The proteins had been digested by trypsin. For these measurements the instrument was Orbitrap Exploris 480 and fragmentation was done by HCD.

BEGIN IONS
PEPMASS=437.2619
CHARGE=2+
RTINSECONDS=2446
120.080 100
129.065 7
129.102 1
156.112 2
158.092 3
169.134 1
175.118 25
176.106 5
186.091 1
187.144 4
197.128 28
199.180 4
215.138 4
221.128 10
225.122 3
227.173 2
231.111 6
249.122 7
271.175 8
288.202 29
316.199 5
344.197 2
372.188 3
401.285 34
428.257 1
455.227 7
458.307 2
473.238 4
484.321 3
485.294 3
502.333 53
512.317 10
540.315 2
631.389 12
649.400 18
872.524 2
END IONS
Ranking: {"[Glu->pyro-Glu]-EIFTILR": 0.75, "other": 0.25}
Observed mass: 872.509 Da
Fragment matches: 120.080 imm(F) | 158.092 y1-NH3 | 175.118 y1 | 187.144 internal TI-CO | 197.128 a2 | 199.180 internal IL-CO | 215.138 internal TI | 221.128 internal FT-CO | 225.122 b2 | 227.173 internal IL | 231.111 internal FT-H2O | 249.122 internal FT | 271.175 y2-NH3 | 288.202 y2 | 316.199 y5-H2O²⁺ | 344.197 a3 | 372.188 b3 | 401.285 y3 | 428.257 parent-H2O²⁺ | 455.227 b4-H2O | 473.238 b4 | 484.321 y4-H2O | 502.333 y4 | 631.389 y5-H2O | 649.400 y5